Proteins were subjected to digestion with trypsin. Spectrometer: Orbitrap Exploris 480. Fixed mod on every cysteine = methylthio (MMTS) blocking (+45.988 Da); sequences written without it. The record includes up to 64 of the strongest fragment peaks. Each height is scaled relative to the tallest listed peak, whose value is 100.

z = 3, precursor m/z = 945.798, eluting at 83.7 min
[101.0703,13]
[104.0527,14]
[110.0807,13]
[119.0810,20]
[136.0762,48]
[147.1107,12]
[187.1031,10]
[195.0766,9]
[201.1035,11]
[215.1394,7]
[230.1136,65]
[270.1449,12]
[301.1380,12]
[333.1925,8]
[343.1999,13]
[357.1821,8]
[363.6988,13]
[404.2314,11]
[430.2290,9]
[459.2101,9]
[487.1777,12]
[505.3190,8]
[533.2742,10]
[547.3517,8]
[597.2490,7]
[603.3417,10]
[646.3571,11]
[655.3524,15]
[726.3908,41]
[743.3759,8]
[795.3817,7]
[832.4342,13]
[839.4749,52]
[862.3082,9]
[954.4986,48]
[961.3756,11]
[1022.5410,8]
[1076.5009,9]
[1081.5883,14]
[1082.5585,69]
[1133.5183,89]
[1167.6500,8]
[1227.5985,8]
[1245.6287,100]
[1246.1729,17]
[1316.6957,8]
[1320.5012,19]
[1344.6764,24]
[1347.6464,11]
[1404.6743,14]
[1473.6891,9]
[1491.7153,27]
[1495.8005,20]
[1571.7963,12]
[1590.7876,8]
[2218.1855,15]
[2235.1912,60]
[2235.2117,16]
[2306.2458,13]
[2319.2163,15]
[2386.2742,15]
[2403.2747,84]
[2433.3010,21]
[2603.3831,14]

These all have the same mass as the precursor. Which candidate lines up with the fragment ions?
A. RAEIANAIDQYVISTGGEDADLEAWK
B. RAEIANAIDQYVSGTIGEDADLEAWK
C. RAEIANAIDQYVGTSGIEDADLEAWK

Candidate B, RAEIANAIDQYVSGTIGEDADLEAWK. b and y ion matches: 19 for A, 21 for B and 18 for C.

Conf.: 0.99
Peaks accounted for: 101.0703 is immonium Q, 136.0762 is immonium Y, 147.1107 is y1, 215.1394 is TI internal, 333.1925 is y2, 357.1821 is b3, 363.6988 is b7^2+, 404.2314 is y3, 533.2742 is y4, 646.3571 is y5, 655.3524 is b6, 726.3908 is b7, 743.3759 is y6-H2O, 832.4342 is y7, 839.4749 is b8, 954.4986 is b9, 1076.5009 is y9, 1082.5585 is b10, 1133.5183 is y10, 1227.5985 is b11-H2O, 1245.6287 is b11, 1316.6957 is a12, 1344.6764 is b12, 1347.6464 is y12, 1404.6743 is y13, 1473.6891 is y14-H2O, 1491.7153 is y14, 1571.7963 is b15-H2O, 1590.7876 is y15